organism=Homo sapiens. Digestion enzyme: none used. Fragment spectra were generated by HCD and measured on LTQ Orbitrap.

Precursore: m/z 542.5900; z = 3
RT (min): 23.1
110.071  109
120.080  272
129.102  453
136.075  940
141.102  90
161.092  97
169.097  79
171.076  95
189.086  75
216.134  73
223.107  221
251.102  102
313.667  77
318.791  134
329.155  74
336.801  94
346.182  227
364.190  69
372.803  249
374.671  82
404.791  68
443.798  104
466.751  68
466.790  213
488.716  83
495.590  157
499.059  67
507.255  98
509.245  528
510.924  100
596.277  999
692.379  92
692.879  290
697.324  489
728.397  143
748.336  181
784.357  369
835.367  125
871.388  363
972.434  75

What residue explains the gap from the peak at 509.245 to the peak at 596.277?
The observed gap, 87.032, agrees with the residue mass of serine (S), 87.032.

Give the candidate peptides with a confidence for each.
YSKQFTSSTSYNRG
Confidence: 0.99

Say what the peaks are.
346.182: y3
509.245: y4
596.277: y5
697.324: y6
784.357: y7
871.388: y8
972.434: y9
251.102: b2
507.255: b4
329.155: y3-NH3
223.107: a2
161.092: int. TS-CO
171.076: int. TS-H2O
189.086: int. TS
216.134: int. SK
120.080: imm. F
136.075: imm. Y